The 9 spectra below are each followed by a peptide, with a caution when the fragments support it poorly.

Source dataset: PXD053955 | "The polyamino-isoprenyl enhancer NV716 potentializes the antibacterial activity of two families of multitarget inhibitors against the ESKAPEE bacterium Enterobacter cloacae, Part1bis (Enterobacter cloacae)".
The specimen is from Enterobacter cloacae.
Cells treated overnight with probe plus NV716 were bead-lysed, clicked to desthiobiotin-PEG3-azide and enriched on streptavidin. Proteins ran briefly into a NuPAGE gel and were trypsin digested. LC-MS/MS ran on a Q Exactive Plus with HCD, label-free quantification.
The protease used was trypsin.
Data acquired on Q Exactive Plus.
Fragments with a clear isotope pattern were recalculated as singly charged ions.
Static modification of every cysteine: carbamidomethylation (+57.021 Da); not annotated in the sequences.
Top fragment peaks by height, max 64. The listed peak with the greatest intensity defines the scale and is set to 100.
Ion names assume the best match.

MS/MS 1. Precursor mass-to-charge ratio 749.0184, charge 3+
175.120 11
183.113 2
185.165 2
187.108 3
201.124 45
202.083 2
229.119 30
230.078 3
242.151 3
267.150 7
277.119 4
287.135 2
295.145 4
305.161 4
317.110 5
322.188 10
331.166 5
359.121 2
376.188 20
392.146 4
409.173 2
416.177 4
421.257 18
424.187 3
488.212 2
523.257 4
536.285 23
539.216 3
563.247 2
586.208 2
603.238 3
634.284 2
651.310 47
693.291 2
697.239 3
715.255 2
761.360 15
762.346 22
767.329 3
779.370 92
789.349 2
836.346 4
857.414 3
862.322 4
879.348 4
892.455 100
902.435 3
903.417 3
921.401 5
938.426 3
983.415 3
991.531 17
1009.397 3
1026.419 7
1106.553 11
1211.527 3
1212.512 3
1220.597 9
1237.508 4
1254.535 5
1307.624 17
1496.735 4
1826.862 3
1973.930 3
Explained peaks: 175.12 = y1 +R; 322.19 = y2 +F; 421.26 = y3 +V; 536.29 = y4 +D; 651.31 = y5 +D; 779.37 = y6 +Q; 892.46 = y7 +I; 991.53 = y8 +V; 1106.55 = y9 +D; 1220.60 = y10 +N; 1307.62 = y11 +S; 229.12 = b2 +DL; 376.19 = b3 +F; 523.26 = b4 +F; 767.33 = b6 +ED; 938.43 = b7 +K[+43.0058]; 1254.54 = b10 +SND; 305.16 = y2-17; 761.36 = y6-18; 762.35 = y6-17; 634.28 = b5-18; 921.40 = b7-17; 1237.51 = b10-17; 201.12 = a2; 202.08 = internal SN; 230.08 = internal ND; 242.15 = internal IQ; 267.15 = internal FF-28; 277.12 = internal FE; 287.14 = internal DK[+43.0058]; 295.15 = internal FF; 317.11 = internal SND; 359.12 = internal QDD; 392.15 = internal FED; 416.18 = internal EDK[+43.0058]; 424.19 = internal FFE; 488.21 = internal DK[+43.0058]SN; 539.22 = internal FFED; 563.25 = internal FEDK[+43.0058]
First choice: DLFFEDK[+43.0058]SNDVIQDDVFR (strong, 90%)
Modified residues: carbamylation on K7
Molecular formula: C99H145N25O35
Bond coverage: 15 of 17

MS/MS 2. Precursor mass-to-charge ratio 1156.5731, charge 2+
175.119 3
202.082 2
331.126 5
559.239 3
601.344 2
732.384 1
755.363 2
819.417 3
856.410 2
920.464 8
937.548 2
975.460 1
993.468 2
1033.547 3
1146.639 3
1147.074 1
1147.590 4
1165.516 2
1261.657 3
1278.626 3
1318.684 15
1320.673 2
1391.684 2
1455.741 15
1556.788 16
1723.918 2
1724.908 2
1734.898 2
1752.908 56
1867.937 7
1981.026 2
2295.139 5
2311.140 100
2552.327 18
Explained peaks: 175.12 = y1 +R; 601.34 = y5; 732.38 = y6 +M; 819.42 = y7 +S; 920.46 = y8 +T; 1033.55 = y9 +I; 1146.64 = y10 +L; 1261.66 = y11 +D; 1318.68 = y12 +G; 1455.74 = y13 +H; 1556.79 = y14 +T; 1752.91 = y16 +PV; 1867.94 = y17 +D; 1981.03 = y18 +L; 202.08 = b2 +SN; 331.13 = b3 +E; 559.24 = b5 +LD; 755.36 = b7 +PV; 856.41 = b8 +T; 993.47 = b9 +H; 1165.52 = b11 +GD; 1391.68 = b13 +LI; 1734.90 = y16-18; 975.46 = b9-18; 1147.07 = prec-18(2+); 2311.14 = prec
First choice: SNELDPVTHGDLITSMGQLQR selected as M+1 (very strong, 99%)
Modified residues: none
Molecular formula: C96H159N29O35S
Bond coverage: 15 of 20

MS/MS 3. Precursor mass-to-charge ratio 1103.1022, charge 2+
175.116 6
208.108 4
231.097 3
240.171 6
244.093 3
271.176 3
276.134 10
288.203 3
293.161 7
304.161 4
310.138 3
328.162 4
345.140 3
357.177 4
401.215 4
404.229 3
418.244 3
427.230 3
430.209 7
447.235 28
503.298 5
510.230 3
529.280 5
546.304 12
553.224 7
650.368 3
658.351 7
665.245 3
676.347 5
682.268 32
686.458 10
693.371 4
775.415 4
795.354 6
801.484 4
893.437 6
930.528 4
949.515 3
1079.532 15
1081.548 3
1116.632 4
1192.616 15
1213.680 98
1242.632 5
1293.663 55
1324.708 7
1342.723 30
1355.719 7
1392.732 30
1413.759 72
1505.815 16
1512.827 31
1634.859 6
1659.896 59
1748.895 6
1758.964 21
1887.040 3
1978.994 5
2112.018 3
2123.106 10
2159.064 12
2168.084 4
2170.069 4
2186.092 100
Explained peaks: 175.12 = y1 +R; 288.20 = y2 +L; 686.46 = y6; 801.48 = y7 +D; 930.53 = y8 +E; 1116.63 = y10 +SV; 1213.68 = y11 +P; 1342.72 = y12 +E; 1413.76 = y13 +A; 1512.83 = y14 +V; 1659.90 = y15 +F; 1758.96 = y16 +V; 276.13 = b2 +FQ; 447.24 = b3 +K[+43.0058]; 546.30 = b4 +V; 693.37 = b5 +F; 271.18 = y2-17; 1324.71 = y12-18; 430.21 = b3-17; 529.28 = b4-17; 676.35 = b5-17; 775.42 = b6-17; 418.24 = internal K[+43.0058]VF
First choice: FQK[+43.0058]VFVAEPSVEDTIAILR (strong, 90%)
Modified residues: carbamylation on K3
Molecular formula: C101H161N25O30
Bond coverage: 13 of 18

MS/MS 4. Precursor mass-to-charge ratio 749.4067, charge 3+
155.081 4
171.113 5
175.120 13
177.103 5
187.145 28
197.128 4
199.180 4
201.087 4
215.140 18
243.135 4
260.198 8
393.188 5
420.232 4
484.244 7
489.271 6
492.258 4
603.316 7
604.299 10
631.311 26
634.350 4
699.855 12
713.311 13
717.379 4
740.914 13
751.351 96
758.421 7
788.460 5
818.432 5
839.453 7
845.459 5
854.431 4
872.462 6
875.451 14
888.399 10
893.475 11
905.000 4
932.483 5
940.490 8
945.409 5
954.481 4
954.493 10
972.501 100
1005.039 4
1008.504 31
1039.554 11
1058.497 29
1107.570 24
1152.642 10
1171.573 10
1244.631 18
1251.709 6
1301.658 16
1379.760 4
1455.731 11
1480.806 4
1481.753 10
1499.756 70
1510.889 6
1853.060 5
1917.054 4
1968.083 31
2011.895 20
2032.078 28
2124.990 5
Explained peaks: none
First choice: none found

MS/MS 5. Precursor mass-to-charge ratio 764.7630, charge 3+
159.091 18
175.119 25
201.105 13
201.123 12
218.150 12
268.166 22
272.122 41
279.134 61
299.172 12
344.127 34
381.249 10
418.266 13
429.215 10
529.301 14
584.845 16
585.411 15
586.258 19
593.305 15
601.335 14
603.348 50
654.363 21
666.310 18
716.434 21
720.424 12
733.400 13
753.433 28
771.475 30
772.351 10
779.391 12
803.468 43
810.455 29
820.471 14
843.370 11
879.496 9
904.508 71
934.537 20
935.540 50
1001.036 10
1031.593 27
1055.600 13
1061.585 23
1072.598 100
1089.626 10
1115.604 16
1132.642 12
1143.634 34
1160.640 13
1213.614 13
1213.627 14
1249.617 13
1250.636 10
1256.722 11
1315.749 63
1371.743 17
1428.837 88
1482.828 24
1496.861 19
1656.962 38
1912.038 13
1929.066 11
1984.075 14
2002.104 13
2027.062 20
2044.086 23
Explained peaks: 218.15 = y2 +AK; 418.27 = y4 +SI; 603.35 = y6 +GQ; 716.43 = y7 +L; 803.47 = y8 +S; 904.51 = y9 +T; 1132.64 = y11 +GK[+43.0058]; 1482.83 = y15; 1912.04 = y19; 268.17 = b3 +GPI; 381.25 = b4 +L; 654.36 = b6 +CL; 753.43 = b7 +V; 810.46 = b8 +G; 1061.59 = b11 +PPG; 1160.64 = b12 +V; 201.12 = y2-17; 529.30 = y5-17; 1115.60 = y11-17; 733.40 = y15-17(2+); 1371.74 = b14-17; 299.17 = internal LGQ
First choice: GPILCLVGPPGVGK[+43.0058]TSLGQSIAK (strong, 90%)
Modified residues: carbamylation on K14
Molecular formula: C101H174N28O30S
Bond coverage: 13 of 22

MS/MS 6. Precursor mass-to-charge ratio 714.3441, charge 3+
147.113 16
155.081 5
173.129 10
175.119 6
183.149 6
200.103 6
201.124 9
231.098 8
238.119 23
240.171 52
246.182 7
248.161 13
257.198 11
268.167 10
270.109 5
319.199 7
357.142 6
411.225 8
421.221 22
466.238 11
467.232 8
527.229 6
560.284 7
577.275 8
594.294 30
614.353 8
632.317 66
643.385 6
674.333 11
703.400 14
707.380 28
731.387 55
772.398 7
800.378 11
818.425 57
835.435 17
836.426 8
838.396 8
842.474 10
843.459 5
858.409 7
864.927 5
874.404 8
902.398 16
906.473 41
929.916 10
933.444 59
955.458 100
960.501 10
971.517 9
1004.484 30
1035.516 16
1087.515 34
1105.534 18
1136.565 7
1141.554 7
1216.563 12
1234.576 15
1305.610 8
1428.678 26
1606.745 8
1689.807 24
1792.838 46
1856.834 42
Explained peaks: 147.11 = y1 +K; 248.16 = y2 +T; 319.20 = y3 +A; 466.24 = y4 +M[+15.9949]; 594.29 = y5 +Q; 707.38 = y6 +I; 835.44 = y7 +Q; 906.47 = y8 +A; 1035.52 = y9 +E; 1136.57 = y10 +T; 421.22 = b3 +RYT; 632.32 = b5 +PN; 731.39 = b6 +V; 818.43 = b7 +S; 933.44 = b8 +D; 467.23 = b8(2+); 1004.48 = b9 +A; 1105.53 = b10 +T; 1234.58 = b11 +E; 1305.61 = b12 +A; 577.28 = y5-17; 643.39 = y6-64; 842.47 = y8-64; 971.52 = y9-64; 1087.52 = b10-18; 1216.56 = b11-18; 200.10 = internal AQ; 231.10 = internal TE
First choice: RYTPNVSDATEAQIQM[+15.9949]ATK selected as M+1 (strong, 90%)
Modified residues: oxidation on M16
Molecular formula: C89H146N26O33S
Bond coverage: 15 of 18

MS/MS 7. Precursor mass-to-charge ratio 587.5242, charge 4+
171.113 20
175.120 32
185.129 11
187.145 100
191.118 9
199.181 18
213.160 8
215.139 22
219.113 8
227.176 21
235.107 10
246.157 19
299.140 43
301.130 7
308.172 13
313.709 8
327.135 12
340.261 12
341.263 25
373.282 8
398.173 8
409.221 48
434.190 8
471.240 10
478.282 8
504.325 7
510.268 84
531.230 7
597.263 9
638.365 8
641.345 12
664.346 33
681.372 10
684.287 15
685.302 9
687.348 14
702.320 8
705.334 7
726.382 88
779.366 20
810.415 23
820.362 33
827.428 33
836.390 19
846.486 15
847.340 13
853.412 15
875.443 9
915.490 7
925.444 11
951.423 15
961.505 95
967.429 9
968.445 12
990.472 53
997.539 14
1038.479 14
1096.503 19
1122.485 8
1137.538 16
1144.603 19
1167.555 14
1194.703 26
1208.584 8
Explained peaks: 175.12 = y1 +R; 246.16 = y2 +A; 409.22 = y3 +Y; 510.27 = y4 +T; 681.37 = y5 +K[+43.0058]; 853.41 = y7 +GD; 968.45 = y8 +D; 171.11 = b2 +AV; 478.28 = b5 +GLH; 641.35 = b6 +Y; 875.44 = b8 +FS; 990.47 = b9 +D; 1137.54 = b10 +F; 1208.58 = b11 +A; 664.35 = y5-17; 779.37 = y6-17; 836.39 = y7-17; 951.42 = y8-17; 1122.49 = y10-17; 597.26 = y11-17(2+); 308.17 = internal GLH; 398.17 = internal YFS; 471.24 = internal GLHY
First choice: AVGLHYFSDFAGNDGDK[+43.0058]TYAR (strong, 90%)
Modified residues: carbamylation on K17
Molecular formula: C104H147N29O34
Bond coverage: 14 of 20
Organism: Enterobacter cloacae

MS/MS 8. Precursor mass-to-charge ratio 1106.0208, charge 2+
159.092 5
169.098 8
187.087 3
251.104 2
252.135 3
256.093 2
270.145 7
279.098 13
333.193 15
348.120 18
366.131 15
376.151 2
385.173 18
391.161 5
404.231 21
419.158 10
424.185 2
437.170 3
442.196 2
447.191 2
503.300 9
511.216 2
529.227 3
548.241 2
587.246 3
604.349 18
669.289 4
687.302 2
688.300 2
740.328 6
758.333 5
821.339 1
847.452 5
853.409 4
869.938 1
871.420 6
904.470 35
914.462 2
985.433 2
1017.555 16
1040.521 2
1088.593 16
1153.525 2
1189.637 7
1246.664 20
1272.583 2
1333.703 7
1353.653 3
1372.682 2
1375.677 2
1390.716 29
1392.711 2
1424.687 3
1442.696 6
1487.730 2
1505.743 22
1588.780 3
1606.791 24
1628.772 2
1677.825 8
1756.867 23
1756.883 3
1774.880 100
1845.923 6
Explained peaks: none
First choice: no confident match

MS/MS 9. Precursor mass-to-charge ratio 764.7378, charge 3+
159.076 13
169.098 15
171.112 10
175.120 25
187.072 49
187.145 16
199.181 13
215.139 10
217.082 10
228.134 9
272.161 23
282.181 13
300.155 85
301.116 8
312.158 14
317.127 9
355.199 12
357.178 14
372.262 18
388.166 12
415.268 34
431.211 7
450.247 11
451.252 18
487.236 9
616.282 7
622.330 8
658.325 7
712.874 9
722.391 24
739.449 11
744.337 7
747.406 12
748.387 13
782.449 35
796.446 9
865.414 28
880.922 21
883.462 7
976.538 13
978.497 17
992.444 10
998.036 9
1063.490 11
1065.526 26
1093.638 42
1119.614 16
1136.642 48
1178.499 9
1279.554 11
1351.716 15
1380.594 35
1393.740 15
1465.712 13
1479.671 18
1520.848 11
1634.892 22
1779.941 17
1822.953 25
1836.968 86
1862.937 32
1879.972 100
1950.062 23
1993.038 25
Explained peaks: 415.27 = y3 +PK[+43.0058]K; 272.16 = y4(2+) +Q; 782.45 = y7 +PAA; 1136.64 = y10 +PEK; 1393.74 = y12 +EQ; 1634.89 = y15 +AAV; 883.46 = y16(2+) +M; 1822.95 = y17 +G; 1879.97 = y18 +G; 1993.04 = y19 +L; 187.07 = b2 +GE; 300.16 = b3 +I; 658.33 = b7; 1119.61 = y10-17; 1862.94 = y18-17; 159.08 = a2; 169.10 = internal PA; 171.11 = internal LG; 228.13 = internal LGG; 317.13 = internal GGMA; 355.20 = internal PEK; 357.18 = internal VEQ
First choice: GEILGGMAAVEQPEKPAAQPK[+43.0058]K (weak, 45%); alternatively GEILGGMAAVEQPEK[+43.0058]PAAQPKK (very weak, 35%)